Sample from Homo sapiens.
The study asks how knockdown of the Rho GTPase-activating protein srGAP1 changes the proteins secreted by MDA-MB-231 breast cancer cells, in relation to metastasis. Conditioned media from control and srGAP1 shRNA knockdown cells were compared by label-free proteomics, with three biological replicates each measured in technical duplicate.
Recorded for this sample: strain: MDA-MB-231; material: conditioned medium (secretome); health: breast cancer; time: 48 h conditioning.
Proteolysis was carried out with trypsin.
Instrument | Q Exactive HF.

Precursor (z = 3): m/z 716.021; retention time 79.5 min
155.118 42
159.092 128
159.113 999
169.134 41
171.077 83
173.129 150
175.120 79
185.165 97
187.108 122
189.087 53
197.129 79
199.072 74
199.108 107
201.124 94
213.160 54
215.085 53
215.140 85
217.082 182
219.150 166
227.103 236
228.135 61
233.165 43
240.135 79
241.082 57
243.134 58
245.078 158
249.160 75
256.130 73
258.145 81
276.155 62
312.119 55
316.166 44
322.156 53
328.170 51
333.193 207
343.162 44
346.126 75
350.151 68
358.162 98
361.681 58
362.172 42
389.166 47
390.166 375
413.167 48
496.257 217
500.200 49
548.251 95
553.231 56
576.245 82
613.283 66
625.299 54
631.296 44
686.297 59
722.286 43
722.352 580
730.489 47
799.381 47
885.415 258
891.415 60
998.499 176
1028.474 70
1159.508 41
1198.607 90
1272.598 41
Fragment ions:
333.19,y2 +WK
496.26,y3 +Y
625.30,y4 +E
722.35,y5 +P
361.68,y5^2+
885.42,y6 +Y
998.50,y7 +L
1198.61,y9 +TV
187.11,b2 +SV
316.17,y2-NH3
256.13,b3-H2O
343.16,b4-H2O
686.30,b7-H2O
799.38,b8-H2O
159.11,a2
173.13,internal-TV-CO
185.17,internal-VL-CO
199.11,internal-PE-CO
201.12,internal-TV
213.16,internal-VL
215.14,internal-EL-CO
217.08,internal-DE-CO
227.10,internal-PE
243.13,internal-EL
245.08,internal-DE
322.16,internal-YW-CO
350.15,internal-YW
358.16,internal-DEL
389.17,internal-SSVD
390.17,internal-YPE
553.23,internal-YPEY
576.25,internal-PEYW
159.09,immonium W
Peptide: SVSSVDELMTVLYPEYWK
ID confidence: 0.90
Modified residues: none; Formula: C99H148N20O31S; Share of listed intensity explained: 72%; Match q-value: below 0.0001; From protein: Vascular endothelial growth factor C (VEGFC, P49767); Observed mass: 2145.041 Da; Order taken from the database: S1-V2, S3-M9, T10-V11, W17-K18